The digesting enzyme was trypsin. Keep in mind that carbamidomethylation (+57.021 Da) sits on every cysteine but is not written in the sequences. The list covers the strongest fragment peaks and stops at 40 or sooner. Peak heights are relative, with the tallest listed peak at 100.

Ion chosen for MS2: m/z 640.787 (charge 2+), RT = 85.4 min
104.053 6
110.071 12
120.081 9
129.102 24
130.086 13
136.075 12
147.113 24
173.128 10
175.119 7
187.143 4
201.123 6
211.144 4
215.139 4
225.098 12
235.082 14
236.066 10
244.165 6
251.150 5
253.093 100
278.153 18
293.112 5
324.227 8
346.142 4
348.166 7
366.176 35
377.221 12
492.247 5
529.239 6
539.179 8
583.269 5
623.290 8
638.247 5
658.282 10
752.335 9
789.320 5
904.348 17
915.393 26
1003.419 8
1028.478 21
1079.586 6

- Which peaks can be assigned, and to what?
  104.053 immonium M, 110.071 immonium H, 129.102 y1-18, 130.086 y1-17, 136.075 immonium Y, 147.113 y1, 225.098 a2, 235.082 b2-18, 251.150 internal HL, 253.093 b2, 278.153 y2, 293.112 internal YE, 346.142 internal MDV, 348.166 b3-18, 366.176 b3, 377.221 y3, 492.247 y4, 529.239 b4, 539.179 internal YEMD, 583.269 y9^2, 623.290 y5, 658.282 b5, 752.335 y6, 789.320 b6, 904.348 b7, 915.393 y7, 1003.419 b8, 1028.478 y8

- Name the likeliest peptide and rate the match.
  1. DHLYEMDVMK: 0.99